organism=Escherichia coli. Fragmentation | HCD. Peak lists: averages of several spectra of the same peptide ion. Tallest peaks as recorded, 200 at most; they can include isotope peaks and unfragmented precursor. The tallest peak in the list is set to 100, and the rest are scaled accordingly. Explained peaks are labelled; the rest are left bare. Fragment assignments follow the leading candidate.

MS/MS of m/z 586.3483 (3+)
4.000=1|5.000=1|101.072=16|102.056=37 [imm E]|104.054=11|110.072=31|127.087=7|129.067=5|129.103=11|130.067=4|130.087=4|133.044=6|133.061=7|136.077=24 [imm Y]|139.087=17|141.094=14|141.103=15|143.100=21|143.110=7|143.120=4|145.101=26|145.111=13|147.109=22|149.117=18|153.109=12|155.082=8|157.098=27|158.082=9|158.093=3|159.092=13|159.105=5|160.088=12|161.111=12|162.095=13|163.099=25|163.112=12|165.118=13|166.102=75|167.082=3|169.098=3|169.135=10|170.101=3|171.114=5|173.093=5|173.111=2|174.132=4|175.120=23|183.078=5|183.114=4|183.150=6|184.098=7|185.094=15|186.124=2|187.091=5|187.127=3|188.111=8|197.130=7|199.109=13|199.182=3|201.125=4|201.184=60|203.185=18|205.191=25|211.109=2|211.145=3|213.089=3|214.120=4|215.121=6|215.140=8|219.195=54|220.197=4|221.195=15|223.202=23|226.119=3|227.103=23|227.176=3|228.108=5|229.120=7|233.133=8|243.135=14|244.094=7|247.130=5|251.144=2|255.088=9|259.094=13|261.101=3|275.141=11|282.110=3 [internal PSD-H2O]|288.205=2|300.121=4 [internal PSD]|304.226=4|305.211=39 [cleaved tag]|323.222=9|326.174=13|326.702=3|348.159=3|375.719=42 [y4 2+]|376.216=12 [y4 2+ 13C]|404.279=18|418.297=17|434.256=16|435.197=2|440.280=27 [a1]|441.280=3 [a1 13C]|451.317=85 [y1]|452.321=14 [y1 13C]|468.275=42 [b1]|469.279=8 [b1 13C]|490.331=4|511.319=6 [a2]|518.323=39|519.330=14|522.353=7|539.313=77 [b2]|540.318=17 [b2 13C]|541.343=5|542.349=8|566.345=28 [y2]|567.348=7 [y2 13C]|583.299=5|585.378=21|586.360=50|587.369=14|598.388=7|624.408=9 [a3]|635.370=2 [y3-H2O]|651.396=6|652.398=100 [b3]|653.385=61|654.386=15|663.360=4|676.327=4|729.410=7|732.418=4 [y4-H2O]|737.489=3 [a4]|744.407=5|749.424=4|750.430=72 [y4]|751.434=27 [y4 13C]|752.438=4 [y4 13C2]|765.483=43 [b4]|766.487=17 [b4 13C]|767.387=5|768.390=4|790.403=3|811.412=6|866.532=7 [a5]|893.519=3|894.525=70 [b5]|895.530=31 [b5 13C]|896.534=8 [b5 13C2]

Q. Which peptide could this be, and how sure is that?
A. {"[iTRAQ8plex]-YALLEIPSDK[iTRAQ8plex]": "99%"}

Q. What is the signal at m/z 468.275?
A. mz=468.275; ion=b1; description=the first residue (Y), charge 1+

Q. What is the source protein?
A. Polyphosphate kinase (ppk, P0A7B1), residues 169 to 178.

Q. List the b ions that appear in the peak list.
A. b1, b2, b3, b4 and b5.

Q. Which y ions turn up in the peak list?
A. y1, y2 and y4.